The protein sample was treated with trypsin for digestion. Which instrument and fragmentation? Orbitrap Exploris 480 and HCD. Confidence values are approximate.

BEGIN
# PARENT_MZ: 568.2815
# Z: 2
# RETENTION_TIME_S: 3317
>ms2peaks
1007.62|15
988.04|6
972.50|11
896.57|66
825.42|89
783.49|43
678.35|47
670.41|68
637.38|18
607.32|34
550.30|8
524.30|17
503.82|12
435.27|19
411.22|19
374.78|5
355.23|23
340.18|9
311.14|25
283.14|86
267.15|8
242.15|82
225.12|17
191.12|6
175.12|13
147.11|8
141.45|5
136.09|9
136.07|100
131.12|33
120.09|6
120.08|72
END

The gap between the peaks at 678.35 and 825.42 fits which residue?
The gap comes to 147.07. The residue that fits is phenylalanine (F), residue mass 147.07.

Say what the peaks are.
175.12: y1 +R
435.27: y3 +FL
550.30: y4 +D
607.32: y5 +G
678.35: y6 +A
825.42: y7 +F
972.50: y8 +F
311.14: b2 +YF
283.14: a2
120.08: imm(F)
136.07: imm(Y)

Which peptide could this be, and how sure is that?
YFFAGDFLR
Assignment confidence: very strong

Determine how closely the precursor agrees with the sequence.
With a calculated m/z of 568.2822, the error comes to -1.2 ppm.

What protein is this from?
Mediator of RNA polymerase II transcription subunit 23 (sur-2, Q10669), residues 1343 to 1351.